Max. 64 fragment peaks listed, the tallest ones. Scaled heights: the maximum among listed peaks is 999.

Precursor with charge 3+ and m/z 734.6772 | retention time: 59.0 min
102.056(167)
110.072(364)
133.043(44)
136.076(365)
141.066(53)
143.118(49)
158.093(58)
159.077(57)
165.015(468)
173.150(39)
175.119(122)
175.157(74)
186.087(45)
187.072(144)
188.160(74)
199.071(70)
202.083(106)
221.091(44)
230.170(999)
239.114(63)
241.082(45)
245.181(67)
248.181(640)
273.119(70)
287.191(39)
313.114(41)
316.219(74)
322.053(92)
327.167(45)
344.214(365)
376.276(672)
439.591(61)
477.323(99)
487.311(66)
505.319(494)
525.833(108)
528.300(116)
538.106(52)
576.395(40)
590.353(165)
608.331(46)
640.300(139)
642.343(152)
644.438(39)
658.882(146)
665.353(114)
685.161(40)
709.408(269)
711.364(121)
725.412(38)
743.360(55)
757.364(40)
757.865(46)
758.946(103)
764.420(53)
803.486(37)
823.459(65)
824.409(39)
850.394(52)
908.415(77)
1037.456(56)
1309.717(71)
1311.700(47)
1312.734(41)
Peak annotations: 376.276 [y1], 505.319 [y2], 608.331 [y3], 344.214 [b1], 528.300 [b3], 642.343 [b4], 908.415 [b6], 487.311 [y2-H2O], 316.219 [a1], 273.119 [int SNA], 102.056 [immonium E], 136.076 [immonium Y], 230.170 [whole tag]
Interpretation: (+229.16)-NPSNCYGEESNAVCEK(+229.16) (0.80)
Neutral mass: 2201.010 Da

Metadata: Material from Bos taurus was analysed. Naturally occurring bovine mastitis was studied by quantifying milk and serum proteome changes in healthy cows, cows with subclinical mastitis and cows with clinical mastitis. Samples from individual cows were TMT sixplex labelled together with a pooled internal standard and analysed by shotgun LC-MS/MS; these runs are the serum sets. BCA protein assay; 35 µg protein reduced (DTT), alkylated (IAA), acetone-precipitated, trypsin-digested; TMT sixplex labelling with pooled internal standard; DDA LC-MS/MS on Q Exactive. Recorded for this sample: material: serum. enzyme=trypsin. The measurements were made on Q Exactive.